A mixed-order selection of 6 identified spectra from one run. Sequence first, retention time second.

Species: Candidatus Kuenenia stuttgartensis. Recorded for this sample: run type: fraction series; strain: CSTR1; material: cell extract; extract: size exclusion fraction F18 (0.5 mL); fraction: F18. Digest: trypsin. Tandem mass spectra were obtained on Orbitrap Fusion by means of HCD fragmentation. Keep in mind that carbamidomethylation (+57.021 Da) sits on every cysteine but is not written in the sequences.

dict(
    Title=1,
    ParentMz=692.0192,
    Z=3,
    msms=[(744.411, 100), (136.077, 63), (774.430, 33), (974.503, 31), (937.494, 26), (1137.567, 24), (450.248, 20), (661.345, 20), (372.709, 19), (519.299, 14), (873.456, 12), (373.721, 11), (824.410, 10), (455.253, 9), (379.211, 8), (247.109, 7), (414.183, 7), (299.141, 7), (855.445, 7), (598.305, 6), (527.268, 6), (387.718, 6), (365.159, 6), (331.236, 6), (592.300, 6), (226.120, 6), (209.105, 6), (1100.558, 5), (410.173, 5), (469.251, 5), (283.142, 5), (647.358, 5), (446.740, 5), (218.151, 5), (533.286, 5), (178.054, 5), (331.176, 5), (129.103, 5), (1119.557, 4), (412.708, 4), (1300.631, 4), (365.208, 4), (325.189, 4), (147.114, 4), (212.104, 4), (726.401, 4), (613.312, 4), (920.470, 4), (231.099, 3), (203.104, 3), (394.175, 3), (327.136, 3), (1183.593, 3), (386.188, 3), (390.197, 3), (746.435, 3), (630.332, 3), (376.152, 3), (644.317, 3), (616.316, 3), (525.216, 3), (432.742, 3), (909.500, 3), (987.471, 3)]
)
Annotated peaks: y1 +K 147.114, y2 +A 218.151, y3 +L 331.236, y5 +GM 519.299, y6 +Q 647.358, y7 +P 744.411, y7 2+ 372.709, y8 +E 873.456, y9 +T 974.503, y10 +Y 1137.567, y11 +Y 1300.631, b3 +LQH 379.211, b4 +A 450.248, b6 +PN 661.345, b6 2+ 331.176, b7 +I 774.430, b7 2+ 387.718, b8 +Y 937.494, b8 2+ 469.251, b9 +Y 1100.558, y1-H2O 129.103, y6-NH3 630.332, y8-H2O 855.445, y10-H2O 1119.557, b6-NH3 644.317, b8-NH3 920.470, b10-H2O 1183.593, b10-H2O 2+ 592.300, a7 746.435, a8 909.500, TE-CO internal 203.104, HA internal 209.105, PN internal 212.104, PQ internal 226.120, TE internal 231.099, APN internal 283.142, YY-CO internal 299.141, PNI internal 325.189, YY internal 327.136, PQGM internal 414.183, PQGML internal 527.268, PQGMLA internal 598.305, immonium Y 136.077
Proposed peptide: LQHAPNIYYTEPQGMLAK (confidence 99%)
Retention time: 23.1 min

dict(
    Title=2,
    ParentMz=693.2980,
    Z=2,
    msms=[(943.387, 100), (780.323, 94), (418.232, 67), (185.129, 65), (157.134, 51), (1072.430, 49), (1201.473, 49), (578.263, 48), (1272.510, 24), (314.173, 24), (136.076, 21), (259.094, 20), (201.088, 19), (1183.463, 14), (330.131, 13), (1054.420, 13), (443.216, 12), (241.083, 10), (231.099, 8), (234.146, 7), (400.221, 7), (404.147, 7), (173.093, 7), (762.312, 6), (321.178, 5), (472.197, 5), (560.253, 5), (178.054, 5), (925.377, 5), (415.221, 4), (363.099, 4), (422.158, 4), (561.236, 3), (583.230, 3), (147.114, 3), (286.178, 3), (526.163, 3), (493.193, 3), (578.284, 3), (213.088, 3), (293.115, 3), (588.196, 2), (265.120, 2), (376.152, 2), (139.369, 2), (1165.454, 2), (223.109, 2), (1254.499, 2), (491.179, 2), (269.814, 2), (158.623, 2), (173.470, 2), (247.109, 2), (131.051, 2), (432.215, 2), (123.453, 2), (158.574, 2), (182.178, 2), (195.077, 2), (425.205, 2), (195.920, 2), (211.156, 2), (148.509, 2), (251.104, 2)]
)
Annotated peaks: y1 +K 147.114, y2 +S 234.146, y3 +S 321.178, y4 +P 418.232, y5 +C 578.263, y7 +SD 780.323, y8 +Y 943.387, y8 2+ 472.197, y9 +E 1072.430, y10 +E 1201.473, y11 +A 1272.510, b2 +LA 185.129, b3 +E 314.173, b4 +E 443.216, y4-H2O 400.221, y5-H2O 560.253, y5-NH3 561.236, y7-H2O 762.312, y8-H2O 925.377, y9-H2O 1054.420, y10-H2O 1183.463, y11-H2O 1254.499, b4-H2O 425.205, a2 157.134, a3 286.178, a4 415.221, AE-CO internal 173.093, AE internal 201.088, YS-CO internal 223.109, EE-CO internal 231.099, EE-H2O internal 241.083, YS internal 251.104, EE internal 259.094, EY-CO internal 265.120, EY internal 293.115, AEE internal 330.131, SDC internal 363.099, EEY-H2O internal 404.147, EEY internal 422.158, AEEY internal 493.193, YSDC internal 526.163, immonium Y 136.076
Proposed peptide: LAEEYSDCPSSK (confidence 99%)
Retention time: 14.8 min

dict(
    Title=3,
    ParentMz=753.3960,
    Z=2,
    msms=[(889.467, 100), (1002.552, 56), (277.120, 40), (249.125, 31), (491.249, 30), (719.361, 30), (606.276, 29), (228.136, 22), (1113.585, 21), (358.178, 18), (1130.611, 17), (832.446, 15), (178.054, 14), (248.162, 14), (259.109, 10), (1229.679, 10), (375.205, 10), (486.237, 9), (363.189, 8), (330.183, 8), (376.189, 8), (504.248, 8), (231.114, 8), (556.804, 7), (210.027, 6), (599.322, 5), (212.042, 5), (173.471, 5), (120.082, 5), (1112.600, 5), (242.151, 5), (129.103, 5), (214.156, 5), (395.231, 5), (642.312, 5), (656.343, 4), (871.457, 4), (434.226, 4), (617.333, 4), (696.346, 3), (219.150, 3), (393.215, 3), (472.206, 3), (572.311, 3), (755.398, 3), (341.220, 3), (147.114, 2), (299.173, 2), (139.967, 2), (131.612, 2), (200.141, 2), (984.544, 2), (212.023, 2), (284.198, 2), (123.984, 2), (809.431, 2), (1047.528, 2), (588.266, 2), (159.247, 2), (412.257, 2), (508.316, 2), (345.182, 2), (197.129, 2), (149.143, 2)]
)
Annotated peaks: y1 +K 147.114, y2 +T 248.162, y3 +D 363.189, y4 +A 434.226, y5 +G 491.249, y6 +D 606.276, y7 +I 719.361, y8 +L 832.446, y9 +G 889.467, y10 +L 1002.552, y11 +Q 1130.611, y12 +V 1229.679, b2 +EF 277.120, b3 +V 376.189, b4 +Q 504.248, b5 +L 617.333, y1-H2O 129.103, y3-H2O 345.182, y6-H2O 588.266, y9-H2O 871.457, y10-H2O 984.544, y11-H2O 1112.600, y11-NH3 1113.585, y11-H2O 2+ 556.804, b2-H2O 259.109, b3-H2O 358.178, b4-H2O 486.237, b5-H2O 599.322, b6-H2O 656.343, a2 249.125, VQ-CO internal 200.141, QL-CO internal 214.156, VQ internal 228.136, QL internal 242.151, LGL internal 284.198, QLG internal 299.173, VQL internal 341.220, FVQ internal 375.205, QLGL internal 412.257, immonium F 120.082
Proposed peptide: EFVQLGLIDGADTK (confidence 99%)
Retention time: 28.3 min

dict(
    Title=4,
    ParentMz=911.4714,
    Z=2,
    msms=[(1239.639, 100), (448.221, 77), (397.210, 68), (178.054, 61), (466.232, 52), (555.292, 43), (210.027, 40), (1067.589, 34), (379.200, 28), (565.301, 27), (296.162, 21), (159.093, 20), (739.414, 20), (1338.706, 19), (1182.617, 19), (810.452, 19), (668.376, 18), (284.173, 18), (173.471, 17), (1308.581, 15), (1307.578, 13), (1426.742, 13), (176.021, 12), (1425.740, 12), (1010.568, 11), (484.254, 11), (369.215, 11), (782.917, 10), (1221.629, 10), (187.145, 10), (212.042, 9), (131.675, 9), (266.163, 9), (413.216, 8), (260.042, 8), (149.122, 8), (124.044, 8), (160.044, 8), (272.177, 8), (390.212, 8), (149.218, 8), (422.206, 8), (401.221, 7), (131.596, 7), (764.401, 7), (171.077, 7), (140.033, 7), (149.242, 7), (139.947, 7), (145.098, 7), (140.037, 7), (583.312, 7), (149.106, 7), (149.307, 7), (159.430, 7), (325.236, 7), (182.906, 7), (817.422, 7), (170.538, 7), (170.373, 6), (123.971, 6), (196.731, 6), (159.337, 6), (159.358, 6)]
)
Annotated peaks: y2 +HK 284.173, y3 +E 413.216, y4 +A 484.254, y5 +A 555.292, y6 +I 668.376, y7 +A 739.414, y8 +A 810.452, y10 +VT 1010.568, y11 +G 1067.589, y12 +D 1182.617, y13 +G 1239.639, y15 +SV 1425.740, b3 +[Gln->pyro-Glu]-QIA 296.162, b4 +T 397.210, b6 +SV 583.312, b15 1338.706, y2-H2O 266.163, y13-H2O 1221.629, b4-H2O 379.200, b5-H2O 466.232, b6-H2O 565.301, a4 369.215, y15 M+1 1426.742
Proposed peptide: [Gln->pyro-Glu]-QIATSVGDGVTAAIAAEHK (confidence 99%)
Retention time: 27.4 min

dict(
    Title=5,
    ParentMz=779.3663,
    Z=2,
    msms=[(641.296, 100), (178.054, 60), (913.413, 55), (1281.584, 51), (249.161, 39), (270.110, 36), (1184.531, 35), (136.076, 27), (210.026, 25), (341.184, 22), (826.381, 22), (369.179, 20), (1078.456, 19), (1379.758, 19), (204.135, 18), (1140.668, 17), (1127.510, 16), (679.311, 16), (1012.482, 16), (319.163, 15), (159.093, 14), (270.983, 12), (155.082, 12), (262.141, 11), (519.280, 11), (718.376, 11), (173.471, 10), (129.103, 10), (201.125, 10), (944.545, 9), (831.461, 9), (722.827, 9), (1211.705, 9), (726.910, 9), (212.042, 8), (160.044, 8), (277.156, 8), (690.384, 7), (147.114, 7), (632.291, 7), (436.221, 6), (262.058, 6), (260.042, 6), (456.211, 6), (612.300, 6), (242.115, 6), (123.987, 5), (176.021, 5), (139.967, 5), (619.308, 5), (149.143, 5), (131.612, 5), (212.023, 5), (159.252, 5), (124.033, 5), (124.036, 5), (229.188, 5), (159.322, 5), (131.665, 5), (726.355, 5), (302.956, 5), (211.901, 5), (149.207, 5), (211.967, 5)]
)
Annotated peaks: y1 +K 147.114, y2 +G 204.135, y3 +D 319.163, y5 +SI 519.280, y6 +C 679.311, y7 +F 826.381, y8 +S 913.413, y9 +V 1012.482, y10 +D 1127.510, y11 +G 1184.531, y12 +P 1281.584, y12 2+ 641.296, y13 2+ +Y 722.827, b2 +IY 277.156, y1-H2O 129.103, y12-H2O 2+ 632.291, a2 249.161, PG internal 155.082, SI internal 201.125, PGD internal 270.110, PGDV internal 369.179, PGDVS internal 456.211, immonium Y 136.076
Proposed peptide: IYPGDVSFCSIDGK (confidence 99%)
Retention time: 25.5 min

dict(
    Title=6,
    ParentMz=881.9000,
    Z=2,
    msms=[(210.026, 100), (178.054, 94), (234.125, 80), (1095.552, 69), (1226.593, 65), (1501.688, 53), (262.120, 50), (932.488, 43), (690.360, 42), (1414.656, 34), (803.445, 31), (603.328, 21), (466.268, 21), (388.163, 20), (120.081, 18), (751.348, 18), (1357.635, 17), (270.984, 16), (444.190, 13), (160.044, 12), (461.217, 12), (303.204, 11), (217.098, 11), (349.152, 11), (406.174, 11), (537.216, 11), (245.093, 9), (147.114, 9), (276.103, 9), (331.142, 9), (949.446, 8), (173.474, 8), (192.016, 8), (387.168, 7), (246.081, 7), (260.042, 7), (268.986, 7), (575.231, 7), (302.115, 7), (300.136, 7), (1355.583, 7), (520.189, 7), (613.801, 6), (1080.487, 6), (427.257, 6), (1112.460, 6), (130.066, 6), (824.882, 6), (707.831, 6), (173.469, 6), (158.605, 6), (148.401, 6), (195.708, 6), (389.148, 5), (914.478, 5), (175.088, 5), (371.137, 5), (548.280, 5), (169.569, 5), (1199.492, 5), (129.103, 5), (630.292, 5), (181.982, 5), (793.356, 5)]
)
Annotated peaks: y1 +K 147.114, y3 +GV 303.204, y4 +Y 466.268, y5 +H 603.328, y6 +S 690.360, y7 +I 803.445, y8 +E 932.488, y9 +Y 1095.552, y9 2+ 548.280, y10 +M 1226.593, y10 2+ 613.801, y11 +M 1357.635, y12 +G 1414.656, y12 2+ 707.831, y13 +S 1501.688, y13 2+ 751.348, y14 2+ +F 824.882, b2 +NF 262.120, b3 +S 349.152, b4 +G 406.174, b5 +M 537.216, y1-H2O 129.103, y8-H2O 914.478, b2-NH3 245.093, b3-H2O 331.142, b4-H2O 388.163, b4-NH3 389.148, b5-NH3 520.189, a2 234.125, SGM internal 276.103, immonium F 120.081
Proposed peptide: NFSGMMYEISHYGVK (confidence 99%)
Retention time: 28.9 min